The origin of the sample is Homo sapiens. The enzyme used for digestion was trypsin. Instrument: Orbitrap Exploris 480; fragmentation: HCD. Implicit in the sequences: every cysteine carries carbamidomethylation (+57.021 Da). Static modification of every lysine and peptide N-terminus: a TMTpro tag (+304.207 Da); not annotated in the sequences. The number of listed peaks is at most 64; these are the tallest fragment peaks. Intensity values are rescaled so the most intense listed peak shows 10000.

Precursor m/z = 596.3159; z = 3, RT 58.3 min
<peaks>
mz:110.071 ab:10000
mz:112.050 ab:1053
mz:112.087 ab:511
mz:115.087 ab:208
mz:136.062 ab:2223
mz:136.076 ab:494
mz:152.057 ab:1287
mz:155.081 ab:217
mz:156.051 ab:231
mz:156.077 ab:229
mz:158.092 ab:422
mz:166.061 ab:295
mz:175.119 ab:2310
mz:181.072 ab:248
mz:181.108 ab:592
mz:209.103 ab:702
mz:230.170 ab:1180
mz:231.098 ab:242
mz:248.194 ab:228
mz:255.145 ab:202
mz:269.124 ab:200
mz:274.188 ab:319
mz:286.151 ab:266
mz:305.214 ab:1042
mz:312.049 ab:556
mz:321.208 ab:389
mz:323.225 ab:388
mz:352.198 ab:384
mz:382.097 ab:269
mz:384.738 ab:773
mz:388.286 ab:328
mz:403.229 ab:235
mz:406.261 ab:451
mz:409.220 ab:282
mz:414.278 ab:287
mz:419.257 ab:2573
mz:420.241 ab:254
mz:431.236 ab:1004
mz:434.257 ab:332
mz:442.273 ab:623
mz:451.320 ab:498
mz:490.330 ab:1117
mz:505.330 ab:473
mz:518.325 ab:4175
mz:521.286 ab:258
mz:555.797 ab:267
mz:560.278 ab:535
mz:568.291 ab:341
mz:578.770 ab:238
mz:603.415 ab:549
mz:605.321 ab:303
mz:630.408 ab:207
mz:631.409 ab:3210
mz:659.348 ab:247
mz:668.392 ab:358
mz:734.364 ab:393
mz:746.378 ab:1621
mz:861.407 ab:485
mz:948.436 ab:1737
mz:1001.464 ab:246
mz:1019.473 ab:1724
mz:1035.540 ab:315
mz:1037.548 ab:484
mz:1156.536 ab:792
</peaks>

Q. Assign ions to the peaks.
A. y1 (175.119) | y4 (431.236) | y5 (560.278) | y6 (659.348) | y7 (746.378) | y8 (861.407) | y9 (948.436) | y10 (1019.473) | y11 (1156.536) | y11++ (578.770) | b1 (419.257) | b2 (518.325) | b3 (631.409) | b4++ (384.738) | b7++ (521.286) | y1-NH3 (158.092) | y2-NH3 (286.151) | y10-H2O (1001.464) | b8-H2O++ (555.797) | a2 (490.330) | a3 (603.415) | int(HA-CO) (181.108) | int(HA) (209.103) | int(IHAS) (409.220) | imm(H) (110.071) | imm(R-NH3) (112.087) | tag ion (305.214)

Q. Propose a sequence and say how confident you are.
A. NVIHASDSVEGAQR
Est. probability: 99%

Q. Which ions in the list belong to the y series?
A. y1, y4, y5, y6, y7, y8, y9, y10 and y11.